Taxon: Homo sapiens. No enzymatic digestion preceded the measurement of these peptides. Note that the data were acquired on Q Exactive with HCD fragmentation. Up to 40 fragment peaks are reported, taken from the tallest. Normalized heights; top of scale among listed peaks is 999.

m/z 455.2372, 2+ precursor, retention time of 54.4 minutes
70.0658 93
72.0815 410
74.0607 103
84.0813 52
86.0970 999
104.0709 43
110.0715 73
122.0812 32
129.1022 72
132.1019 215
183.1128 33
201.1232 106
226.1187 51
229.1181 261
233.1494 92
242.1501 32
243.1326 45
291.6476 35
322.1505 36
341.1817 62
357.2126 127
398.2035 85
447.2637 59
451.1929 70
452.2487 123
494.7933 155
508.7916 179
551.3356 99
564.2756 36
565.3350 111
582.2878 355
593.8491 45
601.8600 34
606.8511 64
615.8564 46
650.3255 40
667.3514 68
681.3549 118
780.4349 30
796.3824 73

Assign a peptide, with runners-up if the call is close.
IDVPSHEL, 0.99

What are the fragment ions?
- imm P, 70.0658
- imm V, 72.0815
- imm L/I, 86.0970
- imm H, 110.0715
- y1, 132.1019
- a2, 201.1232
- b2, 229.1181
- y2-18, 243.1326
- y5(2+), 291.6476
- PSH internal, 322.1505
- y6(2+), 341.1817
- y3, 398.2035
- PSHE internal, 451.1929
- y5-18, 564.2756
- y5, 582.2878
- y6, 681.3549
- y7, 796.3824